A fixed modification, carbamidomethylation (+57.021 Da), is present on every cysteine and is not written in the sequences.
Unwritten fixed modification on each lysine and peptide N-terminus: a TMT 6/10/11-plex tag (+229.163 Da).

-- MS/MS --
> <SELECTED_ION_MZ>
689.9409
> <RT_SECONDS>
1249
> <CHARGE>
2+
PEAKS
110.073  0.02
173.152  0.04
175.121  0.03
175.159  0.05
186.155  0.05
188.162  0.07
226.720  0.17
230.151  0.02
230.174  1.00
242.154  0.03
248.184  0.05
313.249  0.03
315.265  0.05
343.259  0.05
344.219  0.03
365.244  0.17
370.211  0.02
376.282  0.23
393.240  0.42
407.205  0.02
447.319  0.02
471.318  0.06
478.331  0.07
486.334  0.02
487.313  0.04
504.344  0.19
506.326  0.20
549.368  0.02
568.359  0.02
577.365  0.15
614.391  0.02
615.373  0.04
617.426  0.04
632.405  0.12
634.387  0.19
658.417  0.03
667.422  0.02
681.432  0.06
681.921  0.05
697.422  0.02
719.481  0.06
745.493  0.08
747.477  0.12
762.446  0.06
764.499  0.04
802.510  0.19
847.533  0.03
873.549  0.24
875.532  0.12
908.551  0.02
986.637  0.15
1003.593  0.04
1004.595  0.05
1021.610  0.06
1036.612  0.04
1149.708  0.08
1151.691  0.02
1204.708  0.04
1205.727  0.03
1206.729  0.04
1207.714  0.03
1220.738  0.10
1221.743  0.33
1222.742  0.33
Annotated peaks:
- 376.282: y_1
- 504.344: y_2
- 632.405: y_3
- 745.493: y_4
- 802.510: y_5
- 873.549: y_6
- 986.637: y_7
- 393.240: b_1
- 506.326: b_2
- 577.365: b_3
- 634.387: b_4
- 747.477: b_5
- 875.532: b_6
- 1003.593: b_7
- 486.334: y_2-H2O
- 487.313: y_2-NH3
- 614.391: y_3-H2O
- 615.373: y_3-NH3
- 365.244: a_1
- 478.331: a_2
- 549.368: a_3
- 719.481: a_5
- 847.533: a_6
- 681.432: prec-NH3^2+
- 242.154: internal LQ
- 370.211: internal LQQ
- 230.174: tag ion
- 1004.595: b_7 isotope
Candidates, best first:
1. YIAGLQQK	99%
Modifications: only the fixed ones
Calculated monoisotopic mass: 1377.8386 Da
Precursor mass error: +20.8 ppm
Explained intensity: 65%
Bond coverage: 7 of 7
Stretches of unproven order: none

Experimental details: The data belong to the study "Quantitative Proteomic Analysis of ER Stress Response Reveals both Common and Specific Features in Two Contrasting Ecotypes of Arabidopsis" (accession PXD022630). The sample material stems from Arabidopsis thaliana. Conditions of this sample: material: whole seedlings. Cleaved with trypsin. Acquisition details: instrument Q Exactive, fragmentation HCD.